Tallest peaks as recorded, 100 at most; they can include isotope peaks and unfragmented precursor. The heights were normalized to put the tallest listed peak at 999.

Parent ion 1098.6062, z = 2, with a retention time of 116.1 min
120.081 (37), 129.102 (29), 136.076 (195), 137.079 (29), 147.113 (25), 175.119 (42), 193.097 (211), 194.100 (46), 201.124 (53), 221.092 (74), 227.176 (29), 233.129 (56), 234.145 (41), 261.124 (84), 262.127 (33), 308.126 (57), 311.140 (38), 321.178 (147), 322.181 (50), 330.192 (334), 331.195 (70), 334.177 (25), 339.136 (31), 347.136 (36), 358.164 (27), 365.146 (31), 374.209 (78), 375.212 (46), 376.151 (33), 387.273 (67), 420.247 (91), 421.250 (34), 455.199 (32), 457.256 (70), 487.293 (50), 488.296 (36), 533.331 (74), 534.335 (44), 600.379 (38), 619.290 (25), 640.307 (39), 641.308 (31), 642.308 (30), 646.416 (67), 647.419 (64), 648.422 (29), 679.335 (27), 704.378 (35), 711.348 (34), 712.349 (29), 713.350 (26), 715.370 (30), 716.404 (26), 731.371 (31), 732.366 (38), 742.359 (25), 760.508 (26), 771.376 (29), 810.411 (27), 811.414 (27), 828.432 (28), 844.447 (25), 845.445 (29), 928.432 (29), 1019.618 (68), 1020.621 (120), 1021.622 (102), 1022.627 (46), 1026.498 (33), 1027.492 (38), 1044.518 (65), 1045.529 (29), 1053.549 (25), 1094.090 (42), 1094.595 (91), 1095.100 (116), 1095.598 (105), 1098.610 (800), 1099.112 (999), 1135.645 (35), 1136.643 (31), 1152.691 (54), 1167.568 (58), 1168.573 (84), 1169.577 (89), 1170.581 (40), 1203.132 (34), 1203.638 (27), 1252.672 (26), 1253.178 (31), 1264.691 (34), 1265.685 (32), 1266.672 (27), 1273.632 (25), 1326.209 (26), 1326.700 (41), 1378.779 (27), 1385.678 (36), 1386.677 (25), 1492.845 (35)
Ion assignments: 175.119 [y1 +R], 387.273 [y3 +VL], 1152.691 [y10], 1492.845 [y13 +PQD], 704.378 [b6], 1044.518 [b9 +PQD], 1378.779 [y12-NH3], 1026.498 [b9-H2O], 1027.492 [b9-NH3], 1098.610 [precursor++], 136.076 [imm Y], 137.079 [imm Y iso1], 1045.529 [b9 iso1], 1099.112 [precursor++ iso1]
Proposed peptide: GRDYVIPQDVIEVIPDVLR (very likely)
Monoisotopic mass: 2195.1950 Da | Precursor error: +1.3 ppm | Bond coverage: 4 of 18 | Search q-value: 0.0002 | From protein: Chaperone MoxR1 (moxR1, Q79FN7) | Measured neutral mass: 2195.198 Da | Order taken from the database: G1-I6, P7-D9, V10-D16, V17-L18

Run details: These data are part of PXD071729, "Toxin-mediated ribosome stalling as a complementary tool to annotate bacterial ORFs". Sample source (organism): Mycobacterium tuberculosis H37Rv. The peptides result from digestion with trypsin. Instrument | Orbitrap Eclipse.